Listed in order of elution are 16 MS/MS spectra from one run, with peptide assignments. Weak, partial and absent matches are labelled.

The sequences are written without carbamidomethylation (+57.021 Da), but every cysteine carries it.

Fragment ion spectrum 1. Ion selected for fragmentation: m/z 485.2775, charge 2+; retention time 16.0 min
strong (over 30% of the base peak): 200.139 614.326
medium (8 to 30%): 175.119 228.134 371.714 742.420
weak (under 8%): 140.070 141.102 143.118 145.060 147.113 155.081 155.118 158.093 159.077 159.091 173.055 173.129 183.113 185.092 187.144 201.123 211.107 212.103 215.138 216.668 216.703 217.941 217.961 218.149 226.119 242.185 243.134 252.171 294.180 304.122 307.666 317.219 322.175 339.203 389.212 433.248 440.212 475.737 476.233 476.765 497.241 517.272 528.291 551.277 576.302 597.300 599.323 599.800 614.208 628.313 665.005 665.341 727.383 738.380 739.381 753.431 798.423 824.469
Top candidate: unassigned
Measured neutral mass: 968.540 Da

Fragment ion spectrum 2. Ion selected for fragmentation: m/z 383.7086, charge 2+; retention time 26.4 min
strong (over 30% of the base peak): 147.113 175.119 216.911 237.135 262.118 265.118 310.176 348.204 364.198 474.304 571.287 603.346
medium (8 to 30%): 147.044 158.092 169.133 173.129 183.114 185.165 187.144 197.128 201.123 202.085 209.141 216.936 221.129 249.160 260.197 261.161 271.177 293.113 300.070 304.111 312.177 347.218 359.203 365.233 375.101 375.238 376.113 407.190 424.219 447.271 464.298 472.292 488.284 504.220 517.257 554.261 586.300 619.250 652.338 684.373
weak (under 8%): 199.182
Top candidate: YEGAKAK, 55%
Measured neutral mass: 765.403 Da
What each peak is:
ion	m/z
y1+	147.113
y2-NH3+	201.123
a2+	265.118
internal AKA	271.177
b2+	293.113
y5+	474.304
y6+	603.346
Probable second peptide in the scan: KVHVIFNYK/3 at m/z 383.23, with y2+ 310.176, b3+ 365.233, y3+ 424.219, b4+ 464.298, y4+ 571.287, y5+ 684.373

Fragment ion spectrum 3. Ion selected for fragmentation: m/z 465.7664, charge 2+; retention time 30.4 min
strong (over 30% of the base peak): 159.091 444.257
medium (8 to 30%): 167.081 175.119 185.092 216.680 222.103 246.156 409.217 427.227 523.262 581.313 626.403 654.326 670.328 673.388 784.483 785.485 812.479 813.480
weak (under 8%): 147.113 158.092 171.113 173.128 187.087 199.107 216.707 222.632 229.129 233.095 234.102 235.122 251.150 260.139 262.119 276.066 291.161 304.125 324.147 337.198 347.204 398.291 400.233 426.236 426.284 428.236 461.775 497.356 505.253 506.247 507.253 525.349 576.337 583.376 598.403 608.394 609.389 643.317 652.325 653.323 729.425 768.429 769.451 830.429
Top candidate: GISPSSLAAK, 60%
Measured neutral mass: 929.518 Da
What each peak is:
ion	m/z
y1+	147.113
b2+	171.113
y7++	337.198
y6+	576.337
y7+	673.388

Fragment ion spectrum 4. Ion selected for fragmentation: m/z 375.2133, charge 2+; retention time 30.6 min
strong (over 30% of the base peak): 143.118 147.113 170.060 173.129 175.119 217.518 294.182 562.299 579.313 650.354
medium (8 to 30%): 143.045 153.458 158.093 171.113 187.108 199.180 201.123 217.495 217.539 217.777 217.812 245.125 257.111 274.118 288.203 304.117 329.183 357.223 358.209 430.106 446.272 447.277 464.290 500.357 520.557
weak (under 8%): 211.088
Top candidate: VAGDIFK, 45%
Measured neutral mass: 748.412 Da
What each peak is:
ion	m/z
a2+	143.118
y1+	147.113
b2+	171.113
y2+	294.182
y5+	579.313
y6+	650.354

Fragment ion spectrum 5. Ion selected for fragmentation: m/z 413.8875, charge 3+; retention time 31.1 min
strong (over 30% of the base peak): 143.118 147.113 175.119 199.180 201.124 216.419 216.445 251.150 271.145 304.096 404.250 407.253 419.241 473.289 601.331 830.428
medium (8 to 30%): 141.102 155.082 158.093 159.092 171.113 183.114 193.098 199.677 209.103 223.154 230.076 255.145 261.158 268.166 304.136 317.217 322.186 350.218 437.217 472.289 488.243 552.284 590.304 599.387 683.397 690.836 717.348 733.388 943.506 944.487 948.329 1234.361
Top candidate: IHVWNGESGIK, 90%
Molecular formula: C56H86N16O16; Matched intensity: 13%; Measured neutral mass: 1238.641 Da; Residues whose order the peaks leave open: I1-H2, W4-E7, G9-I10
What each peak is:
ion	m/z
y1+	147.113
imm W	159.092
a2+	223.154
b2+	251.150
y3+	317.217
b3+	350.218
y4+	404.250

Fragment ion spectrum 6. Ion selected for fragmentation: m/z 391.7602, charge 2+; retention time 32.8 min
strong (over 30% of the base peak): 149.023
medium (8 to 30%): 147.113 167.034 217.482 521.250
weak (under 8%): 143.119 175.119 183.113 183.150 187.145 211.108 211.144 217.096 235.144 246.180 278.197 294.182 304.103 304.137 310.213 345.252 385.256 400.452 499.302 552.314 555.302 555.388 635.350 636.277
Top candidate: LNPIVVK, 70%
Measured neutral mass: 781.506 Da
What each peak is:
ion	m/z
y1+	147.113
b2-NH3+	211.108
y2+	246.180
y5++	278.197
y3+	345.252
y5+	555.388

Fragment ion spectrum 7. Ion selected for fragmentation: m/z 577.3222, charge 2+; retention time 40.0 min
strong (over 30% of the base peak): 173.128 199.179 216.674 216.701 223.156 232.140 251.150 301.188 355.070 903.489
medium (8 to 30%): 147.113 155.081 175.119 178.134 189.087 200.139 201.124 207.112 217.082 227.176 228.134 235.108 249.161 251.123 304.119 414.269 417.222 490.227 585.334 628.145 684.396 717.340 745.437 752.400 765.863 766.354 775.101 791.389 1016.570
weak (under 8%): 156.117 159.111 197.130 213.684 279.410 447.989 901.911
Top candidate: HIFENVIGPK, 75%
Measured neutral mass: 1152.630 Da
What each peak is:
ion	m/z
y1+	147.113
a2+	223.156
b2+	251.150
y3+	301.188
y4+	414.269
internal FENV	490.227
y8+	903.489
y9+	1016.570

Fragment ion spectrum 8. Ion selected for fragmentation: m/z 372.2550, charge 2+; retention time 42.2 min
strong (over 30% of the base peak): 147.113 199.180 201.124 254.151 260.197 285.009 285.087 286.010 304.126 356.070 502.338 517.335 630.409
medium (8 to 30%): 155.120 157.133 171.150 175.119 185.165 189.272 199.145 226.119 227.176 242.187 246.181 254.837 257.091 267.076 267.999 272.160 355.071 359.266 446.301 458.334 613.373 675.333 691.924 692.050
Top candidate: LLASLVK, 95%
Molecular formula: C35H66N8O9; Matched intensity: 29%; Measured neutral mass: 742.495 Da; Residues whose order the peaks leave open: none
What each peak is:
ion	m/z
y1+	147.113
a2+	199.180
b2+	227.176
y2+	246.181
internal LAS-H2O	254.151
internal LAS	272.160
y3+	359.266
y4+	446.301
y5+	517.335

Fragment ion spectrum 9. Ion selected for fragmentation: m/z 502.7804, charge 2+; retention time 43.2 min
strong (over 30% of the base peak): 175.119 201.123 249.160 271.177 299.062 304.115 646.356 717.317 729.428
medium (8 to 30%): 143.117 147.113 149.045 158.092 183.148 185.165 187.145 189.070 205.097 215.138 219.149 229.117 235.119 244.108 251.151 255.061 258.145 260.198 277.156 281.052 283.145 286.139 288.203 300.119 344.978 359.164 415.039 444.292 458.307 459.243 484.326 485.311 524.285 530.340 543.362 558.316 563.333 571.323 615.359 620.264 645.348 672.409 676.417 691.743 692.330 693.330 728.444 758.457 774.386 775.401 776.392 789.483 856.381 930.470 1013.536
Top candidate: GAFGEVAVVR, 90%
Molecular formula: C45H73N13O13; Matched intensity: 18%; Measured neutral mass: 1003.546 Da; Residues whose order the peaks leave open: G1-F3, A7-V9
What each peak is:
ion	m/z
y1-NH3+	158.092
y1+	175.119
y4+	444.292
y5+	543.362
y6+	672.409
y7+	729.428

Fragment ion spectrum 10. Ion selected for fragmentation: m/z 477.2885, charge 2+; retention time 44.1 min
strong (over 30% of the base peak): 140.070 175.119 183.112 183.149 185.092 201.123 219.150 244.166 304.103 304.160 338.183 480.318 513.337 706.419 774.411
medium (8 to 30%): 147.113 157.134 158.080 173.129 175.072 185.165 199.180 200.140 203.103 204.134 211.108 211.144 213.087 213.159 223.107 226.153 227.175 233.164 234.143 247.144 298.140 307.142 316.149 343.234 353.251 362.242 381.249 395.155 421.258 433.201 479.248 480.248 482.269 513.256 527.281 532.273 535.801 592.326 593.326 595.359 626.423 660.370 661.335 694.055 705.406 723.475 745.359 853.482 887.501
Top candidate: ETPIGLVPK, 90%
Molecular formula: C44H76N10O13; Matched intensity: 24%; Measured neutral mass: 952.562 Da; Residues whose order the peaks leave open: E1-T2, G5-L6
What each peak is:
ion	m/z
y1+	147.113
a2+	203.103
b2-H2O+	213.087
y2+	244.166
y3+	343.234
y7++	362.242
internal PIGL	381.249
b5-H2O+	480.248
internal PIGLV	480.318
y5+	513.337
b6-H2O+	593.326
y6+	626.423
y7+	723.475
Probable second peptide in the scan: EVDSLLNKVEER/3 at m/z 477.59, with y1+ 175.119, y2+ 304.160, y3+ 433.201, y4+ 532.273, y5+ 660.370, y6+ 774.411

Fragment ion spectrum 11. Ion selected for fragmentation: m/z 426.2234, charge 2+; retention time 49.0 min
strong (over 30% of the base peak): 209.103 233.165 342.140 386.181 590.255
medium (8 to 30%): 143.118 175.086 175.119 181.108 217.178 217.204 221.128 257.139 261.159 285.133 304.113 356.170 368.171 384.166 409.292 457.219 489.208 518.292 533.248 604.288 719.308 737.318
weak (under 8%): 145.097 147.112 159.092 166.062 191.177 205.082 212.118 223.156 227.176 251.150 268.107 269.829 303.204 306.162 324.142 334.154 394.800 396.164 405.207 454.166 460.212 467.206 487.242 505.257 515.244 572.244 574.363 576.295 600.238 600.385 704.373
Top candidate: unknown
Measured neutral mass: 850.432 Da

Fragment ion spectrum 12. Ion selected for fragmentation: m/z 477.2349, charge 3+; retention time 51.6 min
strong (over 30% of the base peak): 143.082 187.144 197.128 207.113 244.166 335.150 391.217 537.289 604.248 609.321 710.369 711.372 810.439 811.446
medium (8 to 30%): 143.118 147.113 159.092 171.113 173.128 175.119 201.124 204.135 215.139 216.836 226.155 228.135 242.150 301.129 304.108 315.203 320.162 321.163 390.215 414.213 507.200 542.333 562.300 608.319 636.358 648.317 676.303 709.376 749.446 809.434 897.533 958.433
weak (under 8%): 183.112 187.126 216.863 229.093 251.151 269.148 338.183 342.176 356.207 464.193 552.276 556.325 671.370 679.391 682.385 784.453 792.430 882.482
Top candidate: ELSIHFVPGDCR, 60%
Measured neutral mass: 1428.683 Da
What each peak is:
ion	m/z
y1+	175.119
a2+	215.139
y2+	335.150
y4+	507.200
b5-H2O+	562.300
y5+	604.248
b6-H2O+	709.376
Probable second peptide in the scan: LGGINNILVPHQR/3 at m/z 477.61, with b2+ 171.113, b3+ 228.135, y4+ 537.289, y5+ 636.358, b7+ 682.385, y6+ 749.446

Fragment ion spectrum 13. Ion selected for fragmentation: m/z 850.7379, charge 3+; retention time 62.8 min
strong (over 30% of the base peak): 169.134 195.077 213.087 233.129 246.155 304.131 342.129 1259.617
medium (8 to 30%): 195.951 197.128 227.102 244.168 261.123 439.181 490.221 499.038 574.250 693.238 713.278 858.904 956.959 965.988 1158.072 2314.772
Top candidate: unknown
Measured neutral mass: 2549.192 Da

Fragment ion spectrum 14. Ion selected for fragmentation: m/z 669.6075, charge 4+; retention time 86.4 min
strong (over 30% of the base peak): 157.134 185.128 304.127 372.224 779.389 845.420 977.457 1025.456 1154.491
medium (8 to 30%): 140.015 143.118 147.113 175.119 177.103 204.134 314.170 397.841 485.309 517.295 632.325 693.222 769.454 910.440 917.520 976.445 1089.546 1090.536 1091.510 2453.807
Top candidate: unassigned
Measured neutral mass: 2674.401 Da
Seems to contain ions of: ALEDMFDALEGK/2 at m/z 669.82, with y1+ 147.113, b2+ 185.128, y2+ 204.134, b3+ 314.170, y5+ 517.295, y6+ 632.325, y7+ 779.389, y8+ 910.440, y9+ 1025.456

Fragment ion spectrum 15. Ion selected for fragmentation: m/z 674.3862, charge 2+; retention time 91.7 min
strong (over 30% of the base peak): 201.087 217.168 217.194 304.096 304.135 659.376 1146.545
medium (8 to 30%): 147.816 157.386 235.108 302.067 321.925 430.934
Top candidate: YAIDLLSVALNR, 60%
Measured neutral mass: 1346.758 Da
What each peak is:
ion	m/z
b2+	235.108
y6+	659.376

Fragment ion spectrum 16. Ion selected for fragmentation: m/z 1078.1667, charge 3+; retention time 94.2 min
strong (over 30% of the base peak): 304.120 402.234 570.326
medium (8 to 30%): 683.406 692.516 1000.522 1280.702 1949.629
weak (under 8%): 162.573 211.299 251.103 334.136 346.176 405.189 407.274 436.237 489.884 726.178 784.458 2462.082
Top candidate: unassigned
Measured neutral mass: 3231.478 Da

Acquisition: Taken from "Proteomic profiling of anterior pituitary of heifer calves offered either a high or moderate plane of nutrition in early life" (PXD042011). In terms of species, the sample is from Bos taurus. Recorded for this sample: material: anterior pituitary; treatment: high plane of nutrition; time: 21 weeks of age. For digestion, trypsin was used. Acquisition: HCD on Q Exactive HF.